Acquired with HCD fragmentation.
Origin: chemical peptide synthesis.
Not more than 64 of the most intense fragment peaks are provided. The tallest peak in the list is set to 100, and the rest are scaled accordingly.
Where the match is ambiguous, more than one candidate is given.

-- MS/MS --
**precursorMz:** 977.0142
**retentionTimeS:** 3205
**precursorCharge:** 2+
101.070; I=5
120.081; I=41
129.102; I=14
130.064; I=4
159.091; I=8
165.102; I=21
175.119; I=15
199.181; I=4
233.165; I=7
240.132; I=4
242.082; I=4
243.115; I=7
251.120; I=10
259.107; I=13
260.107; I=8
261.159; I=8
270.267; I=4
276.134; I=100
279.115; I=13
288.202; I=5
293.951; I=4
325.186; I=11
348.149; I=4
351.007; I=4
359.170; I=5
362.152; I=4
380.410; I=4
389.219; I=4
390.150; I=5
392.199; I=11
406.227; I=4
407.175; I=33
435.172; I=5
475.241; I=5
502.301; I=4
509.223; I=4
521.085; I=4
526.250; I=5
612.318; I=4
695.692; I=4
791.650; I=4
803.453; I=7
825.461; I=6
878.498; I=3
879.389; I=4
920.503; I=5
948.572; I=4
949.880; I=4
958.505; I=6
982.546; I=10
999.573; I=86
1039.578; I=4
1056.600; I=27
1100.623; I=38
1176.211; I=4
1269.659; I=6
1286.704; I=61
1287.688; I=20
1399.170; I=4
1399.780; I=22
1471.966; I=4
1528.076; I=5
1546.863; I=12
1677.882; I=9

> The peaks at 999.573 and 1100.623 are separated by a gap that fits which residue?
With a residue mass of 101.048, threonine (T) matches the gap of 101.050.

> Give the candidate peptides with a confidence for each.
{"FQMFLWTPVQMQKLR": 0.99}

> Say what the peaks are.
101.070	Q immonium
120.081	F immonium
159.091	W immonium
175.119	y1
233.165	internal FL-CO
251.120	internal MF-CO
259.107	b2-NH3
260.107	internal QM
261.159	internal FL
276.134	b2
279.115	internal MF
288.202	y2
325.186	internal PVQ
390.150	b3-NH3
392.199	internal MFL
407.175	b3
803.453	y6
982.546	y8-NH3
999.573	y8
1100.623	y9
1269.659	y10-NH3
1286.704	y10
1399.780	y11
1546.863	y12
1677.882	y13

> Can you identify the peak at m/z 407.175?
Peak at m/z 407.175, assigned b3: the first 3 residues (FQM), charge 1+.